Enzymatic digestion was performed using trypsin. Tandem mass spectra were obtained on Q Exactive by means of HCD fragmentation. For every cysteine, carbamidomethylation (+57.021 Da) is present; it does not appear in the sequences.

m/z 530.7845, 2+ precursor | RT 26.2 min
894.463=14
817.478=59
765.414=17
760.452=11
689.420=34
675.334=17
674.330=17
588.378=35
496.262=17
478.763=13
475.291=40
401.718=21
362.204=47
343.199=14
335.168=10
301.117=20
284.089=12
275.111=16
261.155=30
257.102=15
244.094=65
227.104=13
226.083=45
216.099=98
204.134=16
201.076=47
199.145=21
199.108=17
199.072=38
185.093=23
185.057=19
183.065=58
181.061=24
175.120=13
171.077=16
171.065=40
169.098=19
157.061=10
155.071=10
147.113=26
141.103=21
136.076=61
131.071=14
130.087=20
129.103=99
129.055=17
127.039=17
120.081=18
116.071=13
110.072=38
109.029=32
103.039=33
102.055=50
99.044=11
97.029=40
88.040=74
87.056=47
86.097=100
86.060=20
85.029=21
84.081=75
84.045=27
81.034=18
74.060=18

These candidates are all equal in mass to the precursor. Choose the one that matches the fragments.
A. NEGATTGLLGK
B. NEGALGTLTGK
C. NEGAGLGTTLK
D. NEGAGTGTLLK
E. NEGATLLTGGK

NEGATLLTGGK, labeled E. Matched b and y ions stand at 8 for A, 7 for B, 6 for C, 6 for D and 11 for E.

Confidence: 0.99
Peak identities:
147.113,y1
204.134,y2
261.155,y3
362.204,y4
475.291,y5
588.378,y6
689.420,y7
760.452,y8
817.478,y9
244.094,b2
301.117,b3
129.103,y1-H2O
130.087,y1-NH3
226.083,b2-H2O
284.089,b3-NH3
87.056,a1
216.099,a2
343.199,internal GATL
74.060,immonium T
84.045,immonium E-H2O
84.081,immonium K-NH3
86.097,immonium L/I
102.055,immonium E